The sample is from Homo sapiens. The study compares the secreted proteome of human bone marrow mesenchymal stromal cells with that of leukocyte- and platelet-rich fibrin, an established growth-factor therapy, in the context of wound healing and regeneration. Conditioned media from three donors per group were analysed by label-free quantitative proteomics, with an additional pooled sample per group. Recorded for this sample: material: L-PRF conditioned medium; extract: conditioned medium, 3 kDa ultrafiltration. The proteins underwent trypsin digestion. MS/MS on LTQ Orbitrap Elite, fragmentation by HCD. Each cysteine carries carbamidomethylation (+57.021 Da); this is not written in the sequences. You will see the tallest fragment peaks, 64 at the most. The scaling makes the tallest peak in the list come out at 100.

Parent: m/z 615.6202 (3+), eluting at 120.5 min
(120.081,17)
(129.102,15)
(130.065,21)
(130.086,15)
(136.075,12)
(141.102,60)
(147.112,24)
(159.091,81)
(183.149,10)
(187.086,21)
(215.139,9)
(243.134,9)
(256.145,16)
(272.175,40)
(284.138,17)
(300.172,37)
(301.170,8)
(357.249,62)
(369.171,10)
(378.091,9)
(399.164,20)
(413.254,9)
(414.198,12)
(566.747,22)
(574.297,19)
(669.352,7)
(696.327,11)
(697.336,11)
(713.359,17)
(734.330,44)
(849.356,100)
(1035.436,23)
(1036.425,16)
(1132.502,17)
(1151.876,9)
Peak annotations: y1 at 147.112, y3 at 357.249, y5 at 574.297, y6 at 734.330, y7 at 849.356, y8 at 1035.436, y9 at 1132.502, y9 2+ at 566.747, b2 at 300.172, b3 at 413.254, b6 at 713.359, y1-H2O at 129.102, y1-NH3 at 130.086, b6-NH3 at 696.327, a2 at 272.175, int(LE-CO) at 215.139, int(LE) at 243.134, int(PW-CO) at 256.145, int(PW) at 284.138, int(CGC) at 378.091, int(PWD) at 399.164, int(LEGN) at 414.198, immonium W at 159.091
Interpretation: LWLEGNPWDCGCPLK, almost certain, 99%
Modified residues: only the fixed ones
Formula: C83H121N21O23S2
Monoisotopic mass: 1843.8386 Da
Precursor error: +0.1 ppm
Bonds covered: 9 of 14
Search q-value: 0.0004
Species: Homo sapiens
Measured neutral mass: 1843.839 Da